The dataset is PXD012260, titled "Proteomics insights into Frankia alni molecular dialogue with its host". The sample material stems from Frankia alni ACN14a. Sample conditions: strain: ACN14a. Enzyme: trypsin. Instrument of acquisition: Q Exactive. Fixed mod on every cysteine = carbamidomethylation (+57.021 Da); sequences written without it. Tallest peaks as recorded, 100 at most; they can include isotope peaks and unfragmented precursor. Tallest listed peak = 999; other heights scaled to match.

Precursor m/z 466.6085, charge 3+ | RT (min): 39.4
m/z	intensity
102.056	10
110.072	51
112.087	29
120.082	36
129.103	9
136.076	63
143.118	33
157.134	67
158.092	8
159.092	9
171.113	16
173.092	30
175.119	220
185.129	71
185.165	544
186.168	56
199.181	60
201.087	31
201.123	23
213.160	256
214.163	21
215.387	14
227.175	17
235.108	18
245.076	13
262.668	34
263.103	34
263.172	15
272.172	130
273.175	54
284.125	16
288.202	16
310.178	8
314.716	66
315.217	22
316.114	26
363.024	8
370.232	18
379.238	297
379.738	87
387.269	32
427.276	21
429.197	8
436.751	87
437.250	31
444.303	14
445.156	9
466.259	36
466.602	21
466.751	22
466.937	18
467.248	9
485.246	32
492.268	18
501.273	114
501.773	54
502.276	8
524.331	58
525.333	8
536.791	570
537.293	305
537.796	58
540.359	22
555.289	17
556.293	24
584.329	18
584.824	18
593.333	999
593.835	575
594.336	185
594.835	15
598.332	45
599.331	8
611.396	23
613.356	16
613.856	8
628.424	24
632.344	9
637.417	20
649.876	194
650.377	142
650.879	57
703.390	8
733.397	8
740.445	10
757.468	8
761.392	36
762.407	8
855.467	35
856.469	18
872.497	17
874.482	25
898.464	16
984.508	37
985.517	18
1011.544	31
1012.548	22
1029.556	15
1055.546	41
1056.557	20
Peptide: NRVDLYLHVLR
How sure: strong, 90%
PTMs: none
Elemental formula: C63H104N20O16
Precursor mass error: +7.0 ppm
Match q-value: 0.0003
From protein: Uncharacterized protein (FRAAL1241, Q0RRB8)
Position in protein: 321-331
Measured neutral mass: 1396.804 Da
Order not shown by the fragments: N1-D4
Peak labels: 110.072 -> H immonium | 112.087 -> R-NH3 immonium | 136.076 -> Y immonium | 158.092 -> y1-NH3 | 175.119 -> y1 | 262.668 -> y4²⁺ | 263.172 -> y4²⁺ isotope | 288.202 -> y2 | 387.269 -> y3 | 485.246 -> b4 | 524.331 -> y4 | 525.333 -> y4 isotope | 598.332 -> b5 | 599.331 -> b5 isotope | 637.417 -> y5 | 733.397 -> a6 | 761.392 -> b6 | 874.482 -> b7 | 1011.544 -> b8 | 1012.548 -> b8 isotope